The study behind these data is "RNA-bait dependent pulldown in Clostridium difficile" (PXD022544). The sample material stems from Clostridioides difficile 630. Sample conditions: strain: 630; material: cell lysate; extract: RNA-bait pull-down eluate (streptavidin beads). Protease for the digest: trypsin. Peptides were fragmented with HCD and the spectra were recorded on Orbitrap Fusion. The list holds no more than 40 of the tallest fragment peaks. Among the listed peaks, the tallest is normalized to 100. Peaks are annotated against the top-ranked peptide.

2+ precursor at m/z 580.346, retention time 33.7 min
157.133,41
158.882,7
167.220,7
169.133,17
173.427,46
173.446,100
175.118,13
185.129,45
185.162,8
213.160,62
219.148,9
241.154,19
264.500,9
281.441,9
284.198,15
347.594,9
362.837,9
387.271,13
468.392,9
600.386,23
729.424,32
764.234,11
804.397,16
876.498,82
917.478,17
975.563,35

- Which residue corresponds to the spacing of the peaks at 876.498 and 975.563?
  The interval measures 99.065 and matches valine (V), residue mass 99.068.

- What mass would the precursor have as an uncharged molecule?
  1158.677 Da; that is (m/z − 1.00728) times 2.

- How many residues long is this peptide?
  Number of residues: 10.

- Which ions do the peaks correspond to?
  175.118 is y1, 387.271 is y3, 600.386 is y5, 729.424 is y6, 876.498 is y7, 975.563 is y8, 185.129 is b2, 284.198 is b3, 157.133 is a2, 213.160 is int. LV

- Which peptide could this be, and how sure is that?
  ALVFENVLVR - 0.99